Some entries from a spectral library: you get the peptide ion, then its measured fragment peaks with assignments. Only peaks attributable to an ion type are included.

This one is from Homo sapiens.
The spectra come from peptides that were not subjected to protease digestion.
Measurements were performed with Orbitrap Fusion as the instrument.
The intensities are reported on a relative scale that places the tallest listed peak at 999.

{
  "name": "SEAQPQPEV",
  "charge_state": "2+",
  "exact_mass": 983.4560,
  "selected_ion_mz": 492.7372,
  "data": [[641.291, 91, "b6"], [569.296, 42, "y5"], [513.231, 55, "b5"], [452.215, 139, "internal-PQPE"], [425.215, 80, "internal-AQPQ"], [416.178, 382, "b4"], [398.168, 41, "b4-H2O"], [344.182, 999, "y3"], [326.172, 180, "y3-H2O"], [288.120, 315, "b3"], [270.109, 36, "b3-H2O"], [247.129, 51, "y2"], [229.119, 333, "y2-H2O"], [227.103, 762, "internal-PE"], [226.119, 685, "internal-QP"], [217.082, 972, "b2"], [209.092, 113, "internal-PE-H2O"], [201.087, 29, "internal-EA"], [200.103, 123, "internal-AQ"], [199.108, 444, "internal-PE-CO"], [198.124, 128, "internal-QP-CO"], [189.087, 506, "a2"], [173.093, 36, "internal-EA-CO"], [118.087, 177, "y1"], [102.055, 54, "immonium E"], [101.070, 106, "immonium Q"]]
}
Conf.: near certain

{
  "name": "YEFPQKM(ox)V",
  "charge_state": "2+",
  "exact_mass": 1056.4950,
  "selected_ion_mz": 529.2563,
  "data": [[876.428, 29, "y7-H2O"], [765.398, 212, "y6"], [701.401, 208, "y6-CH4SO"], [618.329, 599, "y5"], [554.331, 233, "y5-CH4SO"], [521.277, 55, "y4"], [504.248, 35, "y4-NH3"], [503.264, 40, "y4-H2O"], [501.284, 114, "internal-FPQK"], [501.249, 83, "internal-PQKM(ox)"], [393.218, 320, "y3"], [383.202, 52, "y6^2+"], [373.188, 25, "internal-FPQ"], [354.214, 273, "internal-PQK"], [329.220, 77, "y3-CH4SO"], [309.668, 161, "y5^2+"], [293.114, 579, "b2"], [277.668, 31, "y5-CH4SO^2+"], [265.119, 999, "y2"], [245.129, 35, "internal-FP"], [226.119, 293, "internal-PQ"], [217.134, 35, "internal-FP-CO"], [201.124, 44, "y2-CH4SO"], [198.124, 43, "internal-PQ-CO"], [136.076, 784, "immonium Y"], [120.081, 230, "immonium F"], [102.055, 60, "immonium E"], [101.070, 28, "immonium Q"]]
}
Conf.: near certain

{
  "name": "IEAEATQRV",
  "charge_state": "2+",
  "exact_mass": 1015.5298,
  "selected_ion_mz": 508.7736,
  "data": [[903.455, 419, "y8"], [885.443, 67, "y8-H2O"], [774.411, 999, "y7"], [757.387, 18, "y7-NH3"], [756.399, 24, "y7-H2O"], [703.375, 261, "y6"], [685.364, 34, "y6-H2O"], [574.332, 295, "y5"], [503.294, 118, "y4"], [402.247, 45, "y3"], [385.220, 17, "y3-NH3"], [314.172, 32, "b3"], [274.188, 14, "y2"], [243.135, 188, "b2"], [215.140, 298, "a2"], [201.087, 36, "internal-EA"], [183.076, 13, "internal-EA-H2O"], [173.092, 47, "internal-AT"], [155.081, 28, "internal-AT-H2O"], [102.055, 40, "immonium E"]]
}
Conf.: near certain

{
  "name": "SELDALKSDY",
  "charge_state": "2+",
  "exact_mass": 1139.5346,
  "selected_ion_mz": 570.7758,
  "data": [[924.469, 223, "y8"], [811.384, 443, "y7"], [696.360, 300, "y6"], [625.321, 255, "y5"], [512.235, 678, "y4"], [413.241, 58, "internal-LDAL"], [400.256, 78, "internal-ALKS"], [331.161, 97, "internal-KSD"], [300.156, 618, "internal-LDA"], [217.082, 999, "b2"], [189.087, 946, "a2"], [182.081, 112, "y1"], [136.076, 368, "immonium Y"], [102.055, 70, "immonium E"]]
}
Conf.: near certain